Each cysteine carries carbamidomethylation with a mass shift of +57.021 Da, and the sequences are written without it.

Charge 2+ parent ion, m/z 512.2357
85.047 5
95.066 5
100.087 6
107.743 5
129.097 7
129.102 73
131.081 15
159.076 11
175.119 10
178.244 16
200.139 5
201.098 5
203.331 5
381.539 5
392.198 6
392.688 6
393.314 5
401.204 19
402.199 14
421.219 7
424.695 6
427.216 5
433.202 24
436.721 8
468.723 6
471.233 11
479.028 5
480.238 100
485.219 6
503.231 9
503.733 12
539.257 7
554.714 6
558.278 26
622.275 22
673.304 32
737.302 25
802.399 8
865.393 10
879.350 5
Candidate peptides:
1) SAKDHYM(ox)R | firm
Modifications: oxidation on M7; Molecular formula: C42H66N14O14S; Calculated mass: 1022.4604 Da; Explained intensity: 62%; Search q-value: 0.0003
Fragment matches:
a2 131.08
b2 159.08
y1 175.12
y6-CH4SO++ 401.20
b4 402.20
y3-CH4SO 421.22
y6++ 433.20
y7-CH4SO++ 436.72
y7++ 468.72
prec-CH4SO++ 480.24
y3 485.22
prec-H2O++ 503.23
b5 539.26
y4-CH4SO 558.28
y4 622.28
y5-CH4SO 673.30
y5 737.30
y6 865.39

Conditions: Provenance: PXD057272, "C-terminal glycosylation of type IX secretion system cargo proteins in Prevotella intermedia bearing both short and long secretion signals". organism=Prevotella intermedia ATCC 25611 = DSM 20706. Sample conditions: strain: ATCC 25611; medium: brain-heart infusion and tryptic soy broth with hemin, vitamin K and cysteine; time: 24 h growth. Protease used: trypsin. Acquired on Orbitrap Fusion Lumos with HCD.